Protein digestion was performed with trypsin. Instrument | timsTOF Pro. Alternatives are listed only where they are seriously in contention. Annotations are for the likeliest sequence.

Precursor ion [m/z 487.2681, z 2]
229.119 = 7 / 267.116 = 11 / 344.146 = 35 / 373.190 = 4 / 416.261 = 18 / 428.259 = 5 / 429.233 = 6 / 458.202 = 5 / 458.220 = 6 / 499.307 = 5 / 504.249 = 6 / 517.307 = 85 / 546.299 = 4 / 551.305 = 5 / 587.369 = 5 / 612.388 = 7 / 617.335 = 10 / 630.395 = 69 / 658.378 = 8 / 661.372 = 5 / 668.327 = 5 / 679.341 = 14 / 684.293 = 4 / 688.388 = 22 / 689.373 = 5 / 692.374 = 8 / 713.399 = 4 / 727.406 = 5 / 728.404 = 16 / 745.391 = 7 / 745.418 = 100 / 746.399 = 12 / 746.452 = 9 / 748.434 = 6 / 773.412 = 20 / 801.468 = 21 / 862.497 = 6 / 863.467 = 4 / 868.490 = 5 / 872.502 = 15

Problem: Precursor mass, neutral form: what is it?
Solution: From (m/z − 1.00728) × 2 we get 972.522 Da.

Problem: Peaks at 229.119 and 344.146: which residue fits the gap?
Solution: The interval measures 115.027 and matches aspartate (D), residue mass 115.027.

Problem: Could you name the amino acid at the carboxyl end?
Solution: R, arginine.

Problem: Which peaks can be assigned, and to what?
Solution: y4 (416.261), y5 (517.307), y6 (630.395), y7 (745.418), b2 (229.119), b3 (344.146), y5-H2O (499.307), y6-H2O (612.388), y7-H2O (727.406), y7-NH3 (728.404), b7-H2O (668.327)

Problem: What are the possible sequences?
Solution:
1) DLDLTGAIR 99%

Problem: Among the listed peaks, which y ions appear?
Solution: y4, y5, y6 and y7.

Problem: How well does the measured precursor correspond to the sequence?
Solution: The error is -2.4 ppm, given a calculated m/z of 487.2693.

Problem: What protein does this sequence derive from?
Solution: Pentapeptide repeat protein (CCNA_02343, A0A0H3C8U2), residues 401 to 409.